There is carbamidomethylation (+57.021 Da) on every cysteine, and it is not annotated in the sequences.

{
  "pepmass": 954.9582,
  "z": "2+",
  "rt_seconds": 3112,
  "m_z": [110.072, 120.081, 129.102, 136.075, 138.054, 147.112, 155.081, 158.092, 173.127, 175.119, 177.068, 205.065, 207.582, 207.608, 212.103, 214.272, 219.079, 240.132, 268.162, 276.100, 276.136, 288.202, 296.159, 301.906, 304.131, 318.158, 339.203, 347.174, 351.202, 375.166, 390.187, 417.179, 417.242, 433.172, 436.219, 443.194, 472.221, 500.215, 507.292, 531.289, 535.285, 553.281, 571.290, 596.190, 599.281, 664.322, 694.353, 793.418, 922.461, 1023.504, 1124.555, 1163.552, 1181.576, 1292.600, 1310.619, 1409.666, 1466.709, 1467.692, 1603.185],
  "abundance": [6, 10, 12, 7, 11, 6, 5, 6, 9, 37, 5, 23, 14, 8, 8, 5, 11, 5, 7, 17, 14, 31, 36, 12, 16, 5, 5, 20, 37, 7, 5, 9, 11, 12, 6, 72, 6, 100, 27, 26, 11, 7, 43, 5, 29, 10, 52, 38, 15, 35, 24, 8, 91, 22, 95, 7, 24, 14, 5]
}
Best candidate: (pyro)-QIAM(ox)GVEGTTEVYNEIR
Probability correct: 0.99
PTMs: cyclisation to pyroglutamate on the N-terminus and oxidation on M4
Elemental formula: C81H129N21O30S
Calculated monoisotopic mass: 1907.8935 Da
Error: +4.4 ppm
Share of listed intensity explained: 76%
Cleavages seen: 14 of 16
Precursor neutral mass: 1907.902 Da
Explained peaks: 175.119 (y1), 288.202 (y2), 417.242 (y3), 531.289 (y4), 694.353 (y5), 793.418 (y6), 922.461 (y7), 1023.504 (y8), 1124.555 (y9), 1181.576 (y10), 1310.619 (y11), 1466.709 (y13), 296.159 (b3), 443.194 (b4), 500.215 (b5), 599.281 (b6), 158.092 (y1-NH3), 1292.600 (y11-H2O), 436.219 (b5-CH4SO), 535.285 (b6-CH4SO), 268.162 (a3), 472.221 (a5), 571.290 (a6), 177.068 (int. M(ox)G-CO), 205.065 (int. M(ox)G), 219.079 (int. AM(ox)), 276.100 (int. AM(ox)G), 304.131 (int. M(ox)GV), 375.166 (int. AM(ox)GV), 433.172 (int. M(ox)GVE), 136.075 (immonium Y)

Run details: The digest was prepared with trypsin. MS instrument: Q Exactive | fragmentation: HCD.